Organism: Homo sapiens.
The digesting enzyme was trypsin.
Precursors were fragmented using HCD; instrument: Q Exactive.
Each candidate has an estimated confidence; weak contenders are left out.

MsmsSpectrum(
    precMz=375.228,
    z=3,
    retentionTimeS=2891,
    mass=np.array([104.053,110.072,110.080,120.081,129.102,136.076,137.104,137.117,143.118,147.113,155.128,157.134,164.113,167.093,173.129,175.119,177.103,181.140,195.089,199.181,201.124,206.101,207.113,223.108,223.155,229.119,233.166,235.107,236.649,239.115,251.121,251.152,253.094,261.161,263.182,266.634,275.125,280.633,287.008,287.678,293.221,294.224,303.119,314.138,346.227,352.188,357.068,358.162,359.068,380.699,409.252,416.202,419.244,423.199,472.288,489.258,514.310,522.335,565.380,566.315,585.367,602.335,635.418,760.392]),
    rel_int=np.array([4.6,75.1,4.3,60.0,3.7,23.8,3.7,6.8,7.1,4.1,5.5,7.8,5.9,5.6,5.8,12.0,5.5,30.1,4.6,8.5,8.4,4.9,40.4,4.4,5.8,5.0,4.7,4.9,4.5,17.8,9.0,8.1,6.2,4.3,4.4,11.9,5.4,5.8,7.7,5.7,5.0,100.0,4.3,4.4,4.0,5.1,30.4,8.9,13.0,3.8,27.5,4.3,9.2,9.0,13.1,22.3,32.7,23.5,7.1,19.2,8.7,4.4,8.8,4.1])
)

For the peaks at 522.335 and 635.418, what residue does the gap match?
The peaks are 113.083 apart, matching leucine or isoleucine (L/I) with residue mass 113.084.

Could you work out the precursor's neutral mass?
Mass (neutral) 1122.662 Da, computed as (m/z − 1.00728) × 3.

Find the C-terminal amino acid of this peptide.
R (arginine).

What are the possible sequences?
THHILIDLR[+6.0201]
Confidence: almost certain

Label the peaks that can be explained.
* 181.14 = y1
* 294.22 = y2
* 409.25 = y3
* 522.34 = y4
* 635.42 = y5
* 239.12 = b2
* 489.26 = b4
* 164.11 = y1-NH3
* 358.16 = b3-H2O
* 110.07 = Imm-H

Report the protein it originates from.
Tumor-associated calcium signal transducer 2 (TACSTD2, P09758), residues 151 to 159.

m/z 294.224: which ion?
Assignment for m/z 294.224: y2, i.e. the last 2 residues (LR), charge 1+.